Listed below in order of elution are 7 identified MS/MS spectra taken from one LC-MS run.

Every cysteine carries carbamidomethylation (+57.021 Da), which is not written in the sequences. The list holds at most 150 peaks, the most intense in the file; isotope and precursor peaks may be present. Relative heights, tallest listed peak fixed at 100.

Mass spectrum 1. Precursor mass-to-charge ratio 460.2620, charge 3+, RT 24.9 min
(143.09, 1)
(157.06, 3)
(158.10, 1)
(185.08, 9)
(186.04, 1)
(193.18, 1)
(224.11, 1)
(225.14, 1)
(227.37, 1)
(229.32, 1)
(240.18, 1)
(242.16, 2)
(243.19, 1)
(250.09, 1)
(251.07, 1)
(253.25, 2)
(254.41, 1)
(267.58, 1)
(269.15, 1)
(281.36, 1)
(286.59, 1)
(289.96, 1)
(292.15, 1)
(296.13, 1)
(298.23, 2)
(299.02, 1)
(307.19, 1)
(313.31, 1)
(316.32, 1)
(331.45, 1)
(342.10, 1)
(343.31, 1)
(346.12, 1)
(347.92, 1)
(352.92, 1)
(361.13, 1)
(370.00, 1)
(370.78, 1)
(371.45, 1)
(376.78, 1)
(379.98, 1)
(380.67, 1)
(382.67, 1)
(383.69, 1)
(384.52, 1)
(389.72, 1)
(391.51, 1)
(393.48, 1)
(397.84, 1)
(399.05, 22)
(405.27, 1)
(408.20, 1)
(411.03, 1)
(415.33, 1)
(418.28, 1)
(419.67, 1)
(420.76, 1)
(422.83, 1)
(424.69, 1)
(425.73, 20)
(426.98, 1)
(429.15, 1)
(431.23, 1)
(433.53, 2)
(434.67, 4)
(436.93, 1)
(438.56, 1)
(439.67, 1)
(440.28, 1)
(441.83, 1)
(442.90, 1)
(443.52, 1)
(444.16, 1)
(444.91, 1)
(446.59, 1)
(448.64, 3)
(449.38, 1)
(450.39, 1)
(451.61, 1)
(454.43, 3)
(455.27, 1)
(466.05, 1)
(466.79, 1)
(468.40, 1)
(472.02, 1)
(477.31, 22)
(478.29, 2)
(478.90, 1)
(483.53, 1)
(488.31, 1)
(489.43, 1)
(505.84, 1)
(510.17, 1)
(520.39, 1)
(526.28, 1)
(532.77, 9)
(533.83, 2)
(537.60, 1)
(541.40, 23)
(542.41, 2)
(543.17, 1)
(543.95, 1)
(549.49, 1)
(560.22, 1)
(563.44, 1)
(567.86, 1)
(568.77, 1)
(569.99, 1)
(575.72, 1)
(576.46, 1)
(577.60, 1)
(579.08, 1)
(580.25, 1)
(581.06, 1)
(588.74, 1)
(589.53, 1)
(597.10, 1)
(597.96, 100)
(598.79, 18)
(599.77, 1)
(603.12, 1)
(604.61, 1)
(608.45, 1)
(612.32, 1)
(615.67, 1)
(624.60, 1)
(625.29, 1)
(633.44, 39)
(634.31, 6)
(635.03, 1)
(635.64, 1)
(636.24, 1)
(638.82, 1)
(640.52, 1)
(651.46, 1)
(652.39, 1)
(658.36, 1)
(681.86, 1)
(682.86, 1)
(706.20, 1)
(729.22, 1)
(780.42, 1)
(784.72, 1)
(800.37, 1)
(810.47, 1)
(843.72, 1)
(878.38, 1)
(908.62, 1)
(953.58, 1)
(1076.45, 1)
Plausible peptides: {"IALQGSTEIYKR": "high"}
Chemical formula: C61H103N17O19
Mass error: +1.9 ppm
Matched peaks: 185.08 b2; 242.16 b5^2; 399.05 y10^3; 454.43 p-18^3; 477.31 y8^2; 532.77 y9-17^2 or y9-18^2; 541.40 y9^2; 597.96 y10^2; 633.44 y11^2

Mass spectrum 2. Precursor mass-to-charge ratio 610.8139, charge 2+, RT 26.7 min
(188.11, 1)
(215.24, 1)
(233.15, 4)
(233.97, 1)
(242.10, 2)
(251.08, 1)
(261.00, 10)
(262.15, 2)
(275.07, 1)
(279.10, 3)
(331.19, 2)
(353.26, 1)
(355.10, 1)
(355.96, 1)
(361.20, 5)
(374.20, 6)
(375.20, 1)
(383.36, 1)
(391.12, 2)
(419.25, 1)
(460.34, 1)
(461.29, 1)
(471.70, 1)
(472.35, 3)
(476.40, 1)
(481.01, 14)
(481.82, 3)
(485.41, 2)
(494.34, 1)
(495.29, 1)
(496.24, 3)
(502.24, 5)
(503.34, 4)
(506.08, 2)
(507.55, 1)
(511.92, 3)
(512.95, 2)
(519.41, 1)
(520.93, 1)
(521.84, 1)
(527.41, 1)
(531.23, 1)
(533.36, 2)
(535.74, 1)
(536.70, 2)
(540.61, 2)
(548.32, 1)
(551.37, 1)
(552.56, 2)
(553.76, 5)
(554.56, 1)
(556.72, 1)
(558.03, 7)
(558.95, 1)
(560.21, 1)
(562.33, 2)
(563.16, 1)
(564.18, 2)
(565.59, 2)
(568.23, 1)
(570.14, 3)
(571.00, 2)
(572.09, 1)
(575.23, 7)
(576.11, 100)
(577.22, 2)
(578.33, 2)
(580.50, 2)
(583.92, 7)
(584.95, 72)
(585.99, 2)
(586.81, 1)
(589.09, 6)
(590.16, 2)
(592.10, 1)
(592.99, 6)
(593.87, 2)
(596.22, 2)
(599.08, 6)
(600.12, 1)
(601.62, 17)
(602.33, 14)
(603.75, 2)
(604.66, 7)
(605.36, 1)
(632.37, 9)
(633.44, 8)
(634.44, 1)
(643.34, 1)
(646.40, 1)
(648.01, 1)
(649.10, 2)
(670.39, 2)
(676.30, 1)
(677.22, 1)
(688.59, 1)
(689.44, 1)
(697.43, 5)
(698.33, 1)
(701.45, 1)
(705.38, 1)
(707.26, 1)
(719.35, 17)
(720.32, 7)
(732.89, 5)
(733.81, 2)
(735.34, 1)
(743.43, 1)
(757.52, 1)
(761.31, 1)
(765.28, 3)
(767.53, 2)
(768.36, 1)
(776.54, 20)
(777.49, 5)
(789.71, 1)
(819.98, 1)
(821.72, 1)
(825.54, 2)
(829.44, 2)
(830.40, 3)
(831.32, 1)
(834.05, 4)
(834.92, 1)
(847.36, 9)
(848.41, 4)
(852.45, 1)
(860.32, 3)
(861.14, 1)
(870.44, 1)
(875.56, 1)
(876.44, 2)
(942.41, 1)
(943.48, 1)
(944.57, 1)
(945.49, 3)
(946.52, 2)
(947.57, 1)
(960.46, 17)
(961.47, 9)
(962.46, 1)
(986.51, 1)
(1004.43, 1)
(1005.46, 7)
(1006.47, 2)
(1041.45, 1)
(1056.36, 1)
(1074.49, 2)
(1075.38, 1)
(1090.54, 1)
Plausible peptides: {"MELQSGDVTIK": "very high"}
Chemical formula: C51H89N13O19S
Mass error: +1.2 ppm
Protein's organism: Eubacterium limosum
Matched peaks: 233.15 a2; 242.10 y2-18; 261.00 b2; 361.20 y3; 374.20 b3; 375.20 b3+i; 481.01 y9^2; 502.24 b4; 575.23 y5; 589.09 b5; 590.16 b5+i; 601.62 p-18^2; 632.37 y6; 719.35 y7; 720.32 y7+i; 830.40 y8-17; 831.32 y8-17+i; 847.36 y8; 848.41 y8+i; 860.32 b8; 861.14 b8+i; 960.46 y9

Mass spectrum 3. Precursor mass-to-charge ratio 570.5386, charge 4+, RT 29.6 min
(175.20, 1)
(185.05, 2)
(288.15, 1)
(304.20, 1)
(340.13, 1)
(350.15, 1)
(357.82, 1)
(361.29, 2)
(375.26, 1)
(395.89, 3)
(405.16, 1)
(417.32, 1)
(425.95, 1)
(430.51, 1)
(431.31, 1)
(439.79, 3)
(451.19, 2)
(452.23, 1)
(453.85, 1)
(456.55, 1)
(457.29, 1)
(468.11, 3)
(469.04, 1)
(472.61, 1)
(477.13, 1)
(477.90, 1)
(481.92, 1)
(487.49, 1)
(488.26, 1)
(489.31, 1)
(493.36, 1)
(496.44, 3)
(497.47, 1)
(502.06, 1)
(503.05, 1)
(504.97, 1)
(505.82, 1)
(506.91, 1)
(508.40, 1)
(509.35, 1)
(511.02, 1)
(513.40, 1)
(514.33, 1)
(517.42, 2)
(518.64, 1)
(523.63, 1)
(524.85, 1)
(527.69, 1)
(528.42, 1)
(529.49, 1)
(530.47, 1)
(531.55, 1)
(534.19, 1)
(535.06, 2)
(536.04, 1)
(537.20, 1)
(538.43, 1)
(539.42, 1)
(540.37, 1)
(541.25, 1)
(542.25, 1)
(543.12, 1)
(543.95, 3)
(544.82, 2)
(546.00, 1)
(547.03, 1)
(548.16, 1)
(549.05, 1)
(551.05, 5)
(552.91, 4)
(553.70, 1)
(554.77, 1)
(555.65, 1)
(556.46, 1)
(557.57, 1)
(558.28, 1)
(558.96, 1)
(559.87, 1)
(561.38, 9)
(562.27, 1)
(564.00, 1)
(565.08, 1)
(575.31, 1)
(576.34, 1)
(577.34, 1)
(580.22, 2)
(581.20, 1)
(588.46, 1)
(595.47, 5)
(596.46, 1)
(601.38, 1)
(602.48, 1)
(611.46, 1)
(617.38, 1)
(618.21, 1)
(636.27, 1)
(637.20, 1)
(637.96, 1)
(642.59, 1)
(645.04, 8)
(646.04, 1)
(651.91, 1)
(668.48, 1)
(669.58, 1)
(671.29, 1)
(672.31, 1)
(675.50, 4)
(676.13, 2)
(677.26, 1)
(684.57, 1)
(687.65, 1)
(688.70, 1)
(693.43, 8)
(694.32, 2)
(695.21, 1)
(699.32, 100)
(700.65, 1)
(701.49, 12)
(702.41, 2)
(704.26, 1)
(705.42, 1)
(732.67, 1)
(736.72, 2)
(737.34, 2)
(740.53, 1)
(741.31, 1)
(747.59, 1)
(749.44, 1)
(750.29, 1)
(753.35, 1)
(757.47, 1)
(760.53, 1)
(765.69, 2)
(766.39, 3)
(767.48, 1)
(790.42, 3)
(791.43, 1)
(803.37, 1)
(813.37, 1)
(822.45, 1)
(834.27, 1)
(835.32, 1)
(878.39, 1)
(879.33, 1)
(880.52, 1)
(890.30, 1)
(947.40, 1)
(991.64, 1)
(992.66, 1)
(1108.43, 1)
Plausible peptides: {"ALADHQLEIVNYVHDEDVAK": "very high"}
Chemical formula: C100H155N27O34
Mass error: +1.0 ppm
Matched peaks: 439.79 b8^2; 468.11 y12^3; 496.44 b9^2; 561.38 y5; 562.27 y5+i; 595.47 y10^2; 645.04 y11^2; 699.32 y18^3; 701.49 y12^2; 765.69 y13^2

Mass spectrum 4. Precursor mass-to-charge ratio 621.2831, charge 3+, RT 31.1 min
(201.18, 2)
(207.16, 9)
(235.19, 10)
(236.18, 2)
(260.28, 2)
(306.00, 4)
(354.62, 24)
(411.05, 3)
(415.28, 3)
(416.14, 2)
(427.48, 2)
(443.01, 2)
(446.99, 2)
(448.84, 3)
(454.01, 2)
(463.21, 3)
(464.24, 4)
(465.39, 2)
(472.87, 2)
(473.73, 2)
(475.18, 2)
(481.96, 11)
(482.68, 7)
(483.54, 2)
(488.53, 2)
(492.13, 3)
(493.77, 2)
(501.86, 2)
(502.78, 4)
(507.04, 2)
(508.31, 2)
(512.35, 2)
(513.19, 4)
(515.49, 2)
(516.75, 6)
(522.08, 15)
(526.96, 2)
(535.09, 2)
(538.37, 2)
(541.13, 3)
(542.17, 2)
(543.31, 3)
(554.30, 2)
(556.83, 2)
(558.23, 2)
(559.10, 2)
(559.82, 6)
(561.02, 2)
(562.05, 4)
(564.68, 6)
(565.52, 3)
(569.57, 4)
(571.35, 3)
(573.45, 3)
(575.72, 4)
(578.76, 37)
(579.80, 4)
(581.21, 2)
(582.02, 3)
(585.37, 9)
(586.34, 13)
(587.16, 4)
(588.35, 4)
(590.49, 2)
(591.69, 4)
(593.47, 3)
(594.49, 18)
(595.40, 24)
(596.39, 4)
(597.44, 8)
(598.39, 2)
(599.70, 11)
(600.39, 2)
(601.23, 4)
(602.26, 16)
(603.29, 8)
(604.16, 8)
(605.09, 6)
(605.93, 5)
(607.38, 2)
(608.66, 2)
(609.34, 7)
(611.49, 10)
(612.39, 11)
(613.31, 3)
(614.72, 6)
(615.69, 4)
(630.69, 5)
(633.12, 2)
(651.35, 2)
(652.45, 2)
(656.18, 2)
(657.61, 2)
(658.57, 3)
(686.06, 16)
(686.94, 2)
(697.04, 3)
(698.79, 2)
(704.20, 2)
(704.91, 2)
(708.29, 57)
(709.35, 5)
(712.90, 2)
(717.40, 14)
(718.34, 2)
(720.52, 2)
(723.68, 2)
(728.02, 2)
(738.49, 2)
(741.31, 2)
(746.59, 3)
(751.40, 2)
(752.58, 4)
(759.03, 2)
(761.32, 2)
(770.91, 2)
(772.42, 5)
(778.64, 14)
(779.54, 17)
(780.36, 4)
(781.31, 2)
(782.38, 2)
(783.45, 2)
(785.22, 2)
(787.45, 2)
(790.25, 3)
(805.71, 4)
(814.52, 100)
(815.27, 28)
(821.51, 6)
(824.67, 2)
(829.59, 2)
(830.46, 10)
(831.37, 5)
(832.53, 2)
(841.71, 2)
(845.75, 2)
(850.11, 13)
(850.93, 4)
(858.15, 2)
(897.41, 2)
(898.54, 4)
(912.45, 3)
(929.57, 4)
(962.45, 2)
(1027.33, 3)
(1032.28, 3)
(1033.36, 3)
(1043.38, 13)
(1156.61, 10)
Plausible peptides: {"YAAWGHSCVIDPWGDK": "very high"}
Chemical formula: C85H116N22O24S
Mass error: +1.1 ppm
Matched peaks: 207.16 a2; 235.19 b2; 585.37 y5-17; 602.26 y5; 603.29 y5+i; 686.06 y12^2; 717.40 y6; 718.34 y6+i; 814.52 y14^2; 830.46 y7; 831.37 y7+i; 850.11 y15^2; 929.57 y8

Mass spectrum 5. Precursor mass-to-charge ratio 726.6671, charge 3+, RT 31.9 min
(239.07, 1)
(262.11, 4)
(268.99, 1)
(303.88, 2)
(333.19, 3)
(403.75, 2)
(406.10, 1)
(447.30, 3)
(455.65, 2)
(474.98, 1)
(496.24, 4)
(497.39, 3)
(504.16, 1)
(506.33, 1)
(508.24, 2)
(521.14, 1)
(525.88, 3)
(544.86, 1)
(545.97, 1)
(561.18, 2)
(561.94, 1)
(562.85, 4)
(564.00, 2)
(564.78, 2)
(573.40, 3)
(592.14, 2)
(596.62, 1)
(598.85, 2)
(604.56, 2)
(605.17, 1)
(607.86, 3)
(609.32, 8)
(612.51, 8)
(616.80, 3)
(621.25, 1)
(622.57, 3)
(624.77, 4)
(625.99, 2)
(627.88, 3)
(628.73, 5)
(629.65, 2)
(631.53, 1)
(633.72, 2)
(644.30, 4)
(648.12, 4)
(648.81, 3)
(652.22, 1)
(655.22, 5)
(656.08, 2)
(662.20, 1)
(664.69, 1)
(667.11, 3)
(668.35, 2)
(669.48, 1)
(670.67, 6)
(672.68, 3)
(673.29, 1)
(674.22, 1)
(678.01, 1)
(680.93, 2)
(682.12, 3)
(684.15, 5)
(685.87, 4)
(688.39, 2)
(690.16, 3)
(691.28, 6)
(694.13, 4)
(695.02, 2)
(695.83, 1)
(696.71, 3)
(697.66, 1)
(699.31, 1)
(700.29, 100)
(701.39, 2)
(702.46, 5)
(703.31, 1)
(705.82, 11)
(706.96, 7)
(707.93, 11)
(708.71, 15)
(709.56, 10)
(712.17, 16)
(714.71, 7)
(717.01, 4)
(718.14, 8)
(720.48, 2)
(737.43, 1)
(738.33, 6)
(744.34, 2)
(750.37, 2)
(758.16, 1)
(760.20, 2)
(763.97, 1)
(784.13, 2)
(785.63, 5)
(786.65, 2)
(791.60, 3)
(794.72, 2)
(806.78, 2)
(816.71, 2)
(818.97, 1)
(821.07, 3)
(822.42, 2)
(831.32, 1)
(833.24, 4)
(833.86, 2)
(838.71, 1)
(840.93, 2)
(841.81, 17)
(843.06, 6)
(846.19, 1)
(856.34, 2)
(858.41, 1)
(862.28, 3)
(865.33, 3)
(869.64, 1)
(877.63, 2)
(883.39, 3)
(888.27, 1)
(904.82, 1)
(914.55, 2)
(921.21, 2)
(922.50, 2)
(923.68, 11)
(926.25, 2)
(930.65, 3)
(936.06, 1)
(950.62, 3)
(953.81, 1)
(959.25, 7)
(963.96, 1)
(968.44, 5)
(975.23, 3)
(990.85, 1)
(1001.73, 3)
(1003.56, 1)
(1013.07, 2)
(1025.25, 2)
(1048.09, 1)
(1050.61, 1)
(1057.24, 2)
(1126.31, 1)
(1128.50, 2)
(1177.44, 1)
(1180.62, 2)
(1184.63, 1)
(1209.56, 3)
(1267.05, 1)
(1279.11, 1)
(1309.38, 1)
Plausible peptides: {"EVLACQYSVSDGMEIYASR": "high"}
Chemical formula: C92H144N24O33S2
Mass error: +1.2 ppm
Matched peaks: 262.11 y2; 333.19 y3; 496.24 y4; 573.40 b5; 609.32 y5; 738.33 y6; 841.81 b15^2; 883.39 y15^2; 923.68 b16^2; 1128.50 y10

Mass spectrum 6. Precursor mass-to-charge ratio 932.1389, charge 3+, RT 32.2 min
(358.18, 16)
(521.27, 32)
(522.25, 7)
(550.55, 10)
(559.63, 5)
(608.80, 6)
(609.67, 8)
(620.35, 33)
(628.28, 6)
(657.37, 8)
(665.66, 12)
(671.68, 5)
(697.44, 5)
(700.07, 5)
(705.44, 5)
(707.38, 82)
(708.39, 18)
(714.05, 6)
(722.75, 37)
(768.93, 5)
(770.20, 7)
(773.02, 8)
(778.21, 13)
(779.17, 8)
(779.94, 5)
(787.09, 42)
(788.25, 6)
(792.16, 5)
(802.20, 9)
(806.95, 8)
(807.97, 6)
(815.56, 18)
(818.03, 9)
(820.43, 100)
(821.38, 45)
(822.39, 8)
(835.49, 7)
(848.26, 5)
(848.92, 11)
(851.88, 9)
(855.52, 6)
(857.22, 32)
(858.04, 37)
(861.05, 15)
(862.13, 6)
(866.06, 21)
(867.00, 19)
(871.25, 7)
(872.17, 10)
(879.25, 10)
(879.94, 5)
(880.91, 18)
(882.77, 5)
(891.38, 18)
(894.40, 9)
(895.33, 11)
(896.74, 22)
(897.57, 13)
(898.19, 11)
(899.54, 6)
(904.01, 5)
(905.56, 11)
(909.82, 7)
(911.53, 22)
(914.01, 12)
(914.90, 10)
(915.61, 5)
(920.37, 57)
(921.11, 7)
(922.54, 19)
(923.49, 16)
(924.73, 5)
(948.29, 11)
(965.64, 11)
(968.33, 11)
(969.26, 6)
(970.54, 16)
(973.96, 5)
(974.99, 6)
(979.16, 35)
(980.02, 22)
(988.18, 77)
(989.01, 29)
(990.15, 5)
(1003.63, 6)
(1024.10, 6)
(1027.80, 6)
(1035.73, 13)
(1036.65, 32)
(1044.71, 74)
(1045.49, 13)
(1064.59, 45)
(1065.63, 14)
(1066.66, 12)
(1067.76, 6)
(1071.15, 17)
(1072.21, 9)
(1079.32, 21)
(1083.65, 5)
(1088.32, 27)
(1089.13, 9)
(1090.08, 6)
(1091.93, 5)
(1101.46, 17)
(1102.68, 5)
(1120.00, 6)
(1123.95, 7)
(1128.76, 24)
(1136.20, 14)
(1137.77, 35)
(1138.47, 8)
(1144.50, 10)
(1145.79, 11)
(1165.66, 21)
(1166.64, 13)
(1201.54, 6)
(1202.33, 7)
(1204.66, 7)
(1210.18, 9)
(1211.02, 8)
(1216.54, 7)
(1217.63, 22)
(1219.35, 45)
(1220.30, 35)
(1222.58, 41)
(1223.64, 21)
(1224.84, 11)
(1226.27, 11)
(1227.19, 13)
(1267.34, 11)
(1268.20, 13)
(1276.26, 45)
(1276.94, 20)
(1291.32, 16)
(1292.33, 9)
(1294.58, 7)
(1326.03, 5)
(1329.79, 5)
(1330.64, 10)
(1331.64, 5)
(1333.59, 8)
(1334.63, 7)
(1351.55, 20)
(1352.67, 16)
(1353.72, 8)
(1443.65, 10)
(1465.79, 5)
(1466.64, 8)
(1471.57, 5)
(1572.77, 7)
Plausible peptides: {"LTEYSEHKLDLNEGTMILSVYNPK": "very high"}
Chemical formula: C124H196N30O41S
Mass error: +1.9 ppm
Protein's organism: Eubacterium limosum
Matched peaks: 358.18 y3; 521.27 y4; 522.25 y4+i; 608.80 b10^2; 620.35 y5; 707.38 y6; 708.39 y6+i; 722.75 b12^2; 787.09 b13^2; 815.56 b14^2; 820.43 y7; 821.38 y7+i; 866.06 b15^2; 904.01 y16^2; 915.61 y8-18; 922.54 b16-18^2; 968.33 y17^2; 979.16 b17-18^2; 988.18 b17^2; 1036.65 y18^2; 1044.71 b18^2; 1064.59 y9; 1065.63 y9+i; 1088.32 b19^2; 1101.46 b9 or y19^2; 1128.76 b20-18^2; 1137.77 b20^2; 1144.50 y20^2; 1165.66 y10; 1166.64 y10+i; 1204.66 y11-18; 1210.18 b21-18^2; 1216.54 b10; 1219.35 b21^2; 1222.58 y11; 1223.64 y11+i; 1226.27 y21^2; 1276.26 b22^2; 1329.79 b11; 1443.65 b12; 1465.79 y13; 1572.77 b13

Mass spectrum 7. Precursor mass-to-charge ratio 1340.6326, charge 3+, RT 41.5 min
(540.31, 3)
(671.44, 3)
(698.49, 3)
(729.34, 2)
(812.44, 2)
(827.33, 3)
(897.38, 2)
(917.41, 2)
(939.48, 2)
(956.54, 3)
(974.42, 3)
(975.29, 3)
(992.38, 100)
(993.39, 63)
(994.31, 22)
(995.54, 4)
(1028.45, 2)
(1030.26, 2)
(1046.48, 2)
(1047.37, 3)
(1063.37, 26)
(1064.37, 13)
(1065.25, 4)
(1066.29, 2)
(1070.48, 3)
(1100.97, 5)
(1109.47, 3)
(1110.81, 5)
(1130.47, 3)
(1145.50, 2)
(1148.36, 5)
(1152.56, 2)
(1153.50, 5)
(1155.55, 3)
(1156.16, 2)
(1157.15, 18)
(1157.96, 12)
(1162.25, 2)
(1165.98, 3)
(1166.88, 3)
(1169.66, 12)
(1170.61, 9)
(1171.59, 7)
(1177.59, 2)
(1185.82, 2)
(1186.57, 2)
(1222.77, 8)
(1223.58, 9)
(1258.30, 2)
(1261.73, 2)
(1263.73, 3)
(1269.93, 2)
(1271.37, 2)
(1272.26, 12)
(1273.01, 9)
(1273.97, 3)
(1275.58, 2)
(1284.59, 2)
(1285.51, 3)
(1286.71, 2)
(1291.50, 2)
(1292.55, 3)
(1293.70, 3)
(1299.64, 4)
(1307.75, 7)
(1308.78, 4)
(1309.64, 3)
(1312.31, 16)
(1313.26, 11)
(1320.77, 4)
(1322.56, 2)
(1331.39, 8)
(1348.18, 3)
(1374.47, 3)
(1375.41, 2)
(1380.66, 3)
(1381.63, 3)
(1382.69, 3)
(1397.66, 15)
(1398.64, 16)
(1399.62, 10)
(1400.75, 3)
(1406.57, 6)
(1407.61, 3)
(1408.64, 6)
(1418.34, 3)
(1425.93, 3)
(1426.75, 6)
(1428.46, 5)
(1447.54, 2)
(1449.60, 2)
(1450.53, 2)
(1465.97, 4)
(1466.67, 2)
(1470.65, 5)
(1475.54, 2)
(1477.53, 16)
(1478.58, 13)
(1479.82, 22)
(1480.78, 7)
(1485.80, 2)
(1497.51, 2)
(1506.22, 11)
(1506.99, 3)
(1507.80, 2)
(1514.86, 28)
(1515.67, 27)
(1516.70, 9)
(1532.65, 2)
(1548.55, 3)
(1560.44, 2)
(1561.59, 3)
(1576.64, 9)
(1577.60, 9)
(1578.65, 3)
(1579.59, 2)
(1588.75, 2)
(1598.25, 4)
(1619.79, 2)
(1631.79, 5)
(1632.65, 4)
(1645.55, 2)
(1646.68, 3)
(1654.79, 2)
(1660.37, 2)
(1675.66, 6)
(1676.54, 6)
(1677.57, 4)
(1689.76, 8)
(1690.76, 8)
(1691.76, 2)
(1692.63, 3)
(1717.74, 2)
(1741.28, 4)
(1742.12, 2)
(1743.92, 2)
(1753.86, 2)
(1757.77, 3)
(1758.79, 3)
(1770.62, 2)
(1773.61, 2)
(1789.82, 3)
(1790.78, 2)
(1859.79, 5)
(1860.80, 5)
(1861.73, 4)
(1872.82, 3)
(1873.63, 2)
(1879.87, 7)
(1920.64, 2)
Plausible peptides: {"VLNNVMGVENVDISCLDEDTIIVADDLAPSDTAQMDK": "high"}
Chemical formula: C167H275N43O65S3
Mass error: +1.6 ppm
Matched peaks: 540.31 b5; 671.44 b6; 827.33 b8; 956.54 b9; 992.38 y9; 993.39 y9+i; 1063.37 y10; 1064.37 y10+i; 1070.48 b10; 1109.47 b20^2; 1152.56 b11-17; 1157.15 b21-18^2; 1165.98 b21^2; 1169.66 b11; 1170.61 b11+i; 1222.77 b22^2; 1272.26 b23^2; 1284.59 b12; 1291.50 y12; 1312.31 y24^2; 1380.66 b13-17; 1381.63 b13-17+i; 1397.66 b13; 1398.64 b13+i; 1406.57 y13; 1407.61 y13+i; 1477.53 y14; 1478.58 y14+i; 1506.22 b28-18^2 or b28-17^2; 1514.86 b28^2; 1576.64 y15; 1577.60 y15+i; 1646.68 y30^2; 1689.76 y16; 1690.76 y16+i; 1757.77 b16; 1758.79 b16+i; 1872.82 b17; 1873.63 b17+i; 1879.87 b35^2

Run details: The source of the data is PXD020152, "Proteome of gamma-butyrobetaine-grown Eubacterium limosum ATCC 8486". Origin (species): Eubacterium limosum. Experimental condition: strain: ATCC 8486; genome: CP019962.1; material: cells; treatment: gamma-butyrobetaine as growth substrate; dose: 50 mM; medium: defined anaerobic low salt medium. Proteins were proteolysed with trypsin. Instrument of acquisition: Orbitrap Fusion. Low-resolution MS/MS; allow 0.5 m/z on fragment masses.